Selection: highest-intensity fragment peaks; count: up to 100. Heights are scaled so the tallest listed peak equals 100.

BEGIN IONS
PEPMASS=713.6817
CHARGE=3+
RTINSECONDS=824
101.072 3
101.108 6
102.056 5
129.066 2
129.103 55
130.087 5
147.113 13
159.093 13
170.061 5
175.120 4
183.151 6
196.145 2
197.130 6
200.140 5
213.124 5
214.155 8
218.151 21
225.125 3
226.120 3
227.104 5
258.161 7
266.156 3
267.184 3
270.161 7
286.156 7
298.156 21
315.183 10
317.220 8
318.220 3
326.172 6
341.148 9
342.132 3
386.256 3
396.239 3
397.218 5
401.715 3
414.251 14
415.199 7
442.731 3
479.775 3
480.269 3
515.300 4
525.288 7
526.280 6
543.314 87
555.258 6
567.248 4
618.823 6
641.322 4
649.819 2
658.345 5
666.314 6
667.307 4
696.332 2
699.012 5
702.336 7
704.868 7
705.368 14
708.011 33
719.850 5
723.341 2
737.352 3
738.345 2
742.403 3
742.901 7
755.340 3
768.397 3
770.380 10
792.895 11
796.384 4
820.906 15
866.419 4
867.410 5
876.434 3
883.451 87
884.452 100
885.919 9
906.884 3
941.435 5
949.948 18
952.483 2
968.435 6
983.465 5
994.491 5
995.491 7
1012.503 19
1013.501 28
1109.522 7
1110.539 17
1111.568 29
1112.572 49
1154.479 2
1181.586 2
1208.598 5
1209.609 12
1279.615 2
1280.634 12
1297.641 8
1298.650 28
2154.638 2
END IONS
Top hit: (-17.03)-QTARDPAQGTAQEAAEEARR (confidence 0.90)
Elemental formula: C85H139N31O34; Theoretical neutral mass: 2138.0101 Da; Matched intensity: 7%; Bonds covered: 5 of 19; Protein match: Exo-alpha-sialidase (DEACI_2063, A0A8S0Y4R9); Location: 358-377; Residues whose order the peaks leave open: Q1-D5, P6-A7, Q8-E13, A14-E16, E17-R19
Assigned peaks: 101.07 -> immonium Q; 102.06 -> immonium E; 175.12 -> y(1); 266.16 -> y(4)++; 401.72 -> y(7)++; 555.26 -> b(5); 708.01 -> prec-NH3+++; 723.34 -> b(7); 792.90 -> y(15)++
Further peaks fit a co-eluting peptide: KWVEPQDPEVAK (2+), giving 147.11 -> y(1); 218.15 -> y(2); 315.18 -> b(2); 317.22 -> y(3); 414.25 -> b(3); 543.31 -> y(5); 658.35 -> y(6); 1012.50 -> y(9); 1111.57 -> y(10); 1208.60 -> b(10)

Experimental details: Sample organism: Acididesulfobacillus acetoxydans. Conditions of this sample: strain: DSM 29876; material: cells; medium: anoxic basal medium with glycerol and yeast extract; time: mid-exponential phase; treatment: nitrate as electron acceptor (20 mM nitrate). For digestion, trypsin was used. The fragmentation method was HCD, and the measurements were made on Orbitrap Exploris 480.